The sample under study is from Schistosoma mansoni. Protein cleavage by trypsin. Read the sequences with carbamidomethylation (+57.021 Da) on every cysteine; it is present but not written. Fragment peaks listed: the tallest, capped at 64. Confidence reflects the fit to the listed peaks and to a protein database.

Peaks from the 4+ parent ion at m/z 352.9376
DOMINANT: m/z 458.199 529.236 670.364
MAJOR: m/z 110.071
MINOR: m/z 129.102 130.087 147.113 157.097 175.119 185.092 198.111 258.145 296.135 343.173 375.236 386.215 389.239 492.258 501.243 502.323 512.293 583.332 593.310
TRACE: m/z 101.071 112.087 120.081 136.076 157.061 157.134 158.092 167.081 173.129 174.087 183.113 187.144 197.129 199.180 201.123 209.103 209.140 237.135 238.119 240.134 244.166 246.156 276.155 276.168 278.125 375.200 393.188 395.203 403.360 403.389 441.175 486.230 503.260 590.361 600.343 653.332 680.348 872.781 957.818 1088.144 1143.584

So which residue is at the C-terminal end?
Arginine (R).

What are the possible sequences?
RADDAIPSAHVTR 99%

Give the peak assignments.
- imm. H, 110.071
- imm. R-NH3, 112.087
- int(PS-CO), 157.097
- y1-NH3, 158.092
- int(PS-H2O), 167.081
- int(VT-CO), 173.129
- y1, 175.119
- int(VT-H2O), 183.113
- int(PS), 185.092
- int(VT), 201.123
- int(AH), 209.103
- int(HV-CO), 209.140
- int(HV), 237.135
- y2, 276.168
- int(SAH-H2O), 278.125
- int(SAH), 296.135
- b3, 343.173
- y3, 375.236
- int(PSAH), 393.188
- int(SAHV), 395.203
- b4-NH3, 441.175
- b4, 458.199
- int(PSAHV), 492.258
- a5, 501.243
- y4, 512.293
- b5, 529.236
- y5, 583.332
- y6-NH3, 653.332
- y6, 670.364

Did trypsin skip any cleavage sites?
1 (after R1).

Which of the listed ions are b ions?
b3, b4 and b5.

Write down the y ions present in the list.
y1, y2, y3, y4, y5 and y6.

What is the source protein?
26S proteasome non-ATPase regulatory subunit 8 (G4M1T7), residues 240 to 252.